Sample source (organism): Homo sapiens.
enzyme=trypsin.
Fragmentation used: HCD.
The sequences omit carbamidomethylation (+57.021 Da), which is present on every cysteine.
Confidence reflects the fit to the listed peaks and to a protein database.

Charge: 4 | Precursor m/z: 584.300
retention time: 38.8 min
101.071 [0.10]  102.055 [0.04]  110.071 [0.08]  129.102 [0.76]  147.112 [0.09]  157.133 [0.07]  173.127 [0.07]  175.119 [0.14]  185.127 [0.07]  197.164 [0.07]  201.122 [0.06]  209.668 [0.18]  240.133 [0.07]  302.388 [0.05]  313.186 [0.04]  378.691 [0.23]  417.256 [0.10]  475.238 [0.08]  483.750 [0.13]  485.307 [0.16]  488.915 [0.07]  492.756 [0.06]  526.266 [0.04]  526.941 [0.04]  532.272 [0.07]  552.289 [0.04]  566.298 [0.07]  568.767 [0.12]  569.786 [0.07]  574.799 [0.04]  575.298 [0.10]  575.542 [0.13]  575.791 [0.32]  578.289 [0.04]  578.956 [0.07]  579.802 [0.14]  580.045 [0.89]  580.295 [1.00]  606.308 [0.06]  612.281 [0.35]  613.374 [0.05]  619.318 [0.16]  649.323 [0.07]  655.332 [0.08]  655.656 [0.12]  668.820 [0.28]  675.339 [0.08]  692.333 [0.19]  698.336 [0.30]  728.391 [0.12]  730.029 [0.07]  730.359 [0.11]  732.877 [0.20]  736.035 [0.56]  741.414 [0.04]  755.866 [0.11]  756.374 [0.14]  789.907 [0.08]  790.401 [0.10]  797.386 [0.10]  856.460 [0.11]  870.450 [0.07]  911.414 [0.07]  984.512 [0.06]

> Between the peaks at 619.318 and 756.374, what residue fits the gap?
Difference 137.056, in line with histidine (H) (residue mass 137.059).

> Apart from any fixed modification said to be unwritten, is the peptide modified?
No, nothing to report.

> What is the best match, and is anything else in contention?
KLEEQLEKISHQDHSDKNR (confidence 99%)

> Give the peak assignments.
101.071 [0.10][imm(Q)]  102.055 [0.04][imm(E)]  110.071 [0.08][imm(H)]  129.102 [0.76][?]  147.112 [0.09][?]  157.133 [0.07][?]  173.127 [0.07][int. IS-28]  175.119 [0.14][y1]  185.127 [0.07][?]  197.164 [0.07][?]  201.122 [0.06][int. IS]  209.668 [0.18][?]  240.133 [0.07][?]  302.388 [0.05][?]  313.186 [0.04][?]  378.691 [0.23][y6^2]  417.256 [0.10][y3]  475.238 [0.08][?]  483.750 [0.13][?]  485.307 [0.16][?]  488.915 [0.07][y12^3]  492.756 [0.06][?]  526.266 [0.04][?]  526.941 [0.04][b13^3]  532.272 [0.07][?]  552.289 [0.04][?]  566.298 [0.07][?]  568.767 [0.12][y9^2]  569.786 [0.07][?]  574.799 [0.04][?]  575.298 [0.10][?]  575.542 [0.13][?]  575.791 [0.32][?]  578.289 [0.04][?]  578.956 [0.07][?]  579.802 [0.14][precursor-18^4]  580.045 [0.89][precursor-17^4]  580.295 [1.00][precursor-17^4 M+1]  606.308 [0.06][?]  612.281 [0.35][y10^2]  613.374 [0.05][?]  619.318 [0.16][y5]  649.323 [0.07][?]  655.332 [0.08][y16^3]  655.656 [0.12][?]  668.820 [0.28][y11^2]  675.339 [0.08][?]  692.333 [0.19][?]  698.336 [0.30][y17^3]  728.391 [0.12][?]  730.029 [0.07][?]  730.359 [0.11][?]  732.877 [0.20][y12^2]  736.035 [0.56][y18^3]  741.414 [0.04][b6]  755.866 [0.11][?]  756.374 [0.14][y6]  789.907 [0.08][b13^2]  790.401 [0.10][b13^2 M+1]  797.386 [0.10][y13^2]  856.460 [0.11][?]  870.450 [0.07][b7]  911.414 [0.07][?]  984.512 [0.06][?]